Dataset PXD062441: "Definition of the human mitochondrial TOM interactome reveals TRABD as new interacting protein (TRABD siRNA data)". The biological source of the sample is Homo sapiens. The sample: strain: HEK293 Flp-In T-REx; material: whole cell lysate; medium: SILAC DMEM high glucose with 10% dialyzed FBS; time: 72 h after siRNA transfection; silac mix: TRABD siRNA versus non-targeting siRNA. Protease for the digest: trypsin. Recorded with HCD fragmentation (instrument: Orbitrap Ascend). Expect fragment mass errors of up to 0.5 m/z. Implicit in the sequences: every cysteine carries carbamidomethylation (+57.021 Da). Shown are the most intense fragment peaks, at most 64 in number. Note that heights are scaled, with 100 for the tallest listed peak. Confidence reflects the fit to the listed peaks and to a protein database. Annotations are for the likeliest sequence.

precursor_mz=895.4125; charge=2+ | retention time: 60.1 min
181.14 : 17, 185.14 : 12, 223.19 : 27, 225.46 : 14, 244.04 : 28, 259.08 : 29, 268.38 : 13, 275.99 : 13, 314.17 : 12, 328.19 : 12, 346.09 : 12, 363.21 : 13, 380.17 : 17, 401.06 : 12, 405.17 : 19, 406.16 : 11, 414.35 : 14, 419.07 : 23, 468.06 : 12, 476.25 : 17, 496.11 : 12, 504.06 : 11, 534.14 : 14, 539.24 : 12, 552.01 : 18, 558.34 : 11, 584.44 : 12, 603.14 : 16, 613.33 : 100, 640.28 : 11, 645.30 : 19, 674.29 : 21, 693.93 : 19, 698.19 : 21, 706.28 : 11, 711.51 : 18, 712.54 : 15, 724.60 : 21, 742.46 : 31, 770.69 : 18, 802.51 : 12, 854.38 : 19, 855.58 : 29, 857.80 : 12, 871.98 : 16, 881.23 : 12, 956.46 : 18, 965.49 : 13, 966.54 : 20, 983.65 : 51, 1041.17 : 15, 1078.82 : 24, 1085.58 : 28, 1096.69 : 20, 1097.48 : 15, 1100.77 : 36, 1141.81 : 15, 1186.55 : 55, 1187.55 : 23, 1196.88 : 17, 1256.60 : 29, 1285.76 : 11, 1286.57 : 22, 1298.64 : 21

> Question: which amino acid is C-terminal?
K, lysine.

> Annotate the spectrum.
  268.38 y2
  275.99 b2
  405.17 b3
  534.14 b4
  613.33 y5
  742.46 y6
  855.58 y7
  966.54 y8-NH3
  983.65 y8
  1096.69 y9
  1256.60 y10 or b10-H2O

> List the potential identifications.
DCEECIQLEPTFIK[Label:13C(6)15N(2)]
Confidence: 99%

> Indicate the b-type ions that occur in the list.
b2, b3 and b4.

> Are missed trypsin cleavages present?
No.